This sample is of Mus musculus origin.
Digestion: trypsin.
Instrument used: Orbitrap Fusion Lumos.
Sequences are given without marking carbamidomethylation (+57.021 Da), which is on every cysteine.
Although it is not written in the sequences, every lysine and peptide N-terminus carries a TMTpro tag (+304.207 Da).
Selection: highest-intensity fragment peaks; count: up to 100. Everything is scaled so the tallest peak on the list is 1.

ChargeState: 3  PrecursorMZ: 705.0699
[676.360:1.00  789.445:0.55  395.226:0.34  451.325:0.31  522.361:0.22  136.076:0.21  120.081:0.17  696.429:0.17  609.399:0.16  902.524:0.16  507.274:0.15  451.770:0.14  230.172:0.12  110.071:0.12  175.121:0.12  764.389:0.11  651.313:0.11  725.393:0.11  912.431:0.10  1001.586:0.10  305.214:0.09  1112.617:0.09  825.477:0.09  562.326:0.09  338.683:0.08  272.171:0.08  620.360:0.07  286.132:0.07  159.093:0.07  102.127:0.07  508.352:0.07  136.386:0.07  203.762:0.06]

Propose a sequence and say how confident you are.
DAANILVMGVESSAK
Conf.: 99%

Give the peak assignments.
y1 451.33
y2 522.36
y3 609.40
y4 696.43
y5 825.48
y8 1112.62
b3 562.33
b4 676.36
b5 789.45
b6 902.52
b7 1001.59

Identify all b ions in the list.
b3, b4, b5, b6 and b7.